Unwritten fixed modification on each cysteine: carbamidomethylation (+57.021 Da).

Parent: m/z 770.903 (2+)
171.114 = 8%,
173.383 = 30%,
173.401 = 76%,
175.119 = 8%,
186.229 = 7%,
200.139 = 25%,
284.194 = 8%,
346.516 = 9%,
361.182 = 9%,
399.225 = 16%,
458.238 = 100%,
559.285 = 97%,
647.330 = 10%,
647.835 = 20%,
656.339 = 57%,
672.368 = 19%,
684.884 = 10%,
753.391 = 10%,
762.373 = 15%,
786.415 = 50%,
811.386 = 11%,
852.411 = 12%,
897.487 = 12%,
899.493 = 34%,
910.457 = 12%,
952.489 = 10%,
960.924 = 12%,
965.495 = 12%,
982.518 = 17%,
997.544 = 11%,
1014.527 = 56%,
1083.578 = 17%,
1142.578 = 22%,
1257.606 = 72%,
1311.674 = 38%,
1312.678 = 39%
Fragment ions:
b2	171.114
y1	175.119
b3	284.194
y3	361.182
b4	399.225
y4	458.238
y5	559.285
y6	672.368
y7	786.415
b8-NH3	852.411
y8	899.493
b9-NH3	965.495
b9	982.518
y9	1014.527
b10	1083.578
y10	1142.578
y11	1257.606
ID: GLIDQDLNITPEGR (0.99)
PTMs: none
Formula: C65H109N19O24
Share of listed intensity explained: 57%
Bond coverage: 11 of 13
Protein match: Uncharacterized protein (FEAC_23570, A0A0D8FRH0)
Organism: Ferrimicrobium acidiphilum
Neutral mass: 1539.791 Da
Order not shown by the fragments: G1-L2, E12-G13

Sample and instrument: The sample originates from Ferrimicrobium acidiphilum DSM 19497. Conditions of this sample: run type: fraction series; strain: DSM 19497; material: cells; fraction: basic reverse phase fraction 07. Digestion protease: trypsin. How were the spectra acquired? On Orbitrap Fusion, using HCD.